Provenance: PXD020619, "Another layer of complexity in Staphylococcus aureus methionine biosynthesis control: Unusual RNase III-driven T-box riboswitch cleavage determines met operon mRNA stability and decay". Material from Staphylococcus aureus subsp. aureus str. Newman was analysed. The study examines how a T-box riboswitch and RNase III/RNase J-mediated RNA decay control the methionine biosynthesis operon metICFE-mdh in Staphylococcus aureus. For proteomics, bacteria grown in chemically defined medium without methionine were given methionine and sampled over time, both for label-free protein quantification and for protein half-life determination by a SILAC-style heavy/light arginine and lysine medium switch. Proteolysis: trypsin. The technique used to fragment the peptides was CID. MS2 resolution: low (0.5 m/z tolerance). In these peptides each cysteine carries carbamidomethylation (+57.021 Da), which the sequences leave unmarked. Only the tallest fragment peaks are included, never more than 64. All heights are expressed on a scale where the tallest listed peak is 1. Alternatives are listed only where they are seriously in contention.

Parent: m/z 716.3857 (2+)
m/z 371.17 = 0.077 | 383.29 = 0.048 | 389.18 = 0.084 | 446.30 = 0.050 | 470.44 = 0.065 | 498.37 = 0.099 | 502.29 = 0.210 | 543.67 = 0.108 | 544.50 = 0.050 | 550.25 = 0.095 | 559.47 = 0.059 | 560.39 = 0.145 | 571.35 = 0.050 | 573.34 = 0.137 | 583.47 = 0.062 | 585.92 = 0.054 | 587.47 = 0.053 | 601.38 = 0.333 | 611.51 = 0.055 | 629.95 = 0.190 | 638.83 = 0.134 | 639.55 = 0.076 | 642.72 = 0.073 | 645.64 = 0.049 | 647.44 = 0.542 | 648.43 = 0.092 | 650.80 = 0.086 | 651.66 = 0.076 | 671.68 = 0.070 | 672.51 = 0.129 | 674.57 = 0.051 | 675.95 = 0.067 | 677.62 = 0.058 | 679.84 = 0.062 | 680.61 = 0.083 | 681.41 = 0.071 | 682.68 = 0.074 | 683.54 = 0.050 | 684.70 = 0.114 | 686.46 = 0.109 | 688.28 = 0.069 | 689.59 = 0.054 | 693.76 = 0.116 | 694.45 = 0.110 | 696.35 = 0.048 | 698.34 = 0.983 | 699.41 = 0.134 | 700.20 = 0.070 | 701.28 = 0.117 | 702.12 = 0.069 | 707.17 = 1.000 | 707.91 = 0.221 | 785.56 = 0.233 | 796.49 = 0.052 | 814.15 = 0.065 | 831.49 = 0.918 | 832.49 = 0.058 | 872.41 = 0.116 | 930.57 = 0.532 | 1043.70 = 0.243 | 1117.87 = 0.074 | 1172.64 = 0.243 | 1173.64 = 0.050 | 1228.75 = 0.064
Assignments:
| m/z | ion |
|---|---|
| 446.30 | y(4) |
| 560.39 | y(5) +N |
| 647.44 | y(6) +S |
| 831.49 | y(8) +IA |
| 930.57 | y(9) +V |
| 1043.70 | y(10) +I |
| 1172.64 | y(11) +E |
| 389.18 | b(3) +MKE |
| 502.29 | b(4) +I |
| 601.38 | b(5) +V |
| 785.56 | b(7) +IA |
| 872.41 | b(8) +S |
| 1228.75 | b(11) +NNQ |
| 701.28 | y(7)-NH3 |
| 371.17 | b(3)-H2O |
| 583.47 | b(5)-H2O |
| 573.34 | a(5) |
| 686.46 | a(6) |
| 707.17 | parent-H2O++ |
| 648.43 | y(6) iso1 |
| 702.12 | y(7)-NH3 iso1 |
| 832.49 | y(8) iso1 |
| 1173.64 | y(11) iso1 |
Candidates, best first:
1) MKEIVIASNNQGK	99%
Modified residues: none
Molecular formula: C60H106N18O20S
Calculated monoisotopic mass: 1430.7551 Da
Precursor error: +1.2 ppm
Bond coverage: 8 of 12
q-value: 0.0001
From protein: dITP/XTP pyrophosphatase (SAV1152, P64309)
Neutral mass: 1430.757 Da
Order not fixed by the main ion series: M1-K2, I6-A7, N10-Q11, G12-K13